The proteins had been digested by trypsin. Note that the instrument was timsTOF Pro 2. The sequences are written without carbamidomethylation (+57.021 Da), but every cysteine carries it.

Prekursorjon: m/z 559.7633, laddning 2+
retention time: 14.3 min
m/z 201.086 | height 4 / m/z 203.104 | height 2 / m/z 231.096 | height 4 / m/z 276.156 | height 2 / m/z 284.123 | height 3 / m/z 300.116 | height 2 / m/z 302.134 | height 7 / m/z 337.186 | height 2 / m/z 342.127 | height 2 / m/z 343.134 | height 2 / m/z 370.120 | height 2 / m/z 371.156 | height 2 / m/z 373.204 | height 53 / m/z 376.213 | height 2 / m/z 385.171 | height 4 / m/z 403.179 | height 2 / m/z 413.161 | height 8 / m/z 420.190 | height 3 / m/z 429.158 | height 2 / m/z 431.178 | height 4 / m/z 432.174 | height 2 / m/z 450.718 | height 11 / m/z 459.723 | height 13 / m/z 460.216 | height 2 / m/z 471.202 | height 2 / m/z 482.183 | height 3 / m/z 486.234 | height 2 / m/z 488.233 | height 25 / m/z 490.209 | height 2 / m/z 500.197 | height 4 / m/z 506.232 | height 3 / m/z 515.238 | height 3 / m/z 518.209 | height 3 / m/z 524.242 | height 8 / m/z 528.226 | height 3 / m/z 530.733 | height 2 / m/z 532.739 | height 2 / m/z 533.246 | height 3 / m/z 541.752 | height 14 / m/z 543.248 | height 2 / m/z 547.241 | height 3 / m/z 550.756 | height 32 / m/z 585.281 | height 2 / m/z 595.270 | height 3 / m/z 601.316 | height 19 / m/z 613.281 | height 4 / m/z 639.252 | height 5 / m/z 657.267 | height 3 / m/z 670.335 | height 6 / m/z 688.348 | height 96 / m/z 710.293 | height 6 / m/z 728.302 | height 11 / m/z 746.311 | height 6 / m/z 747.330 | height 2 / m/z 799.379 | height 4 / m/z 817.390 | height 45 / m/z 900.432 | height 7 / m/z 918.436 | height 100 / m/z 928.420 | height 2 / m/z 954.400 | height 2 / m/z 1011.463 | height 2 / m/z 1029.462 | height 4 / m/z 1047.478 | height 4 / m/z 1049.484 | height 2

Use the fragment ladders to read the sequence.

The uncharged mass of the precursor at m/z 559.7633 (2+) is 1117.512 Da.

y ladder (C-terminus first), start = water + proton (19.018):
y2 276.156: +257.138 = a gap that may be E + K, or R + T (this step gives no order)
y3 373.204: +97.048 = P
y4 488.233: +115.029 = D
y5 601.316: +113.083 = L/I
y6 688.348: +87.032 = S
y7 817.390: +129.042 = E
y8 918.436: +101.046 = T
y9 1047.478: +129.042 = E
How far from the last y ion to MH+? 71.04 = A

b ladder as read from the N-terminus, with a proton (1.007) as the base:
b2 201.086: +200.079 = a gap that may be A + E (this step gives no order)
b3 302.134: +101.048 = T
b4 431.178: +129.044 = E
b5 518.209: +87.031 = S
b7 746.311: +228.102 = a gap that may be D + L/I, or E + V, or M + P, or N + N (this step gives no order)
Mass difference, last b ion to MH+ minus H2O: 354.20 = a gap, not read here

What the steps support is AETESLDP(257.138 Da); they leave the rest open. Mass does not tell L from I, so L stands for either.

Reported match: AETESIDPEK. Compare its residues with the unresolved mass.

EK weighs 257.138, for the gap of 257.138.
Its calculated mass is 1117.514 Da, and the precursor gives 1117.512.

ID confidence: secure, 99%
Fragment matches:
- 201.09: b2
- 203.10: internal ET-CO
- 231.10: internal ET
- 276.16: y2
- 284.12: b3-H2O
- 302.13: b3
- 342.13: internal DPE
- 373.20: y3
- 403.18: a4
- 413.16: b4-H2O
- 431.18: b4
- 450.72: y8-H2O^2
- 459.72: y8^2
- 471.20: y4-NH3
- 488.23: y4
- 490.21: a5
- 500.20: b5-H2O
- 515.24: y9-H2O^2
- 518.21: b5
- 524.24: y9^2
- 550.76: parent-H2O^2
- 601.32: y5
- 613.28: b6-H2O
- 670.34: y6-H2O
- 688.35: y6
- 728.30: b7-H2O
- 746.31: b7
- 799.38: y7-H2O
- 817.39: y7
- 900.43: y8-H2O
- 918.44: y8
- 954.40: b9-H2O
- 1029.46: y9-H2O
- 1047.48: y9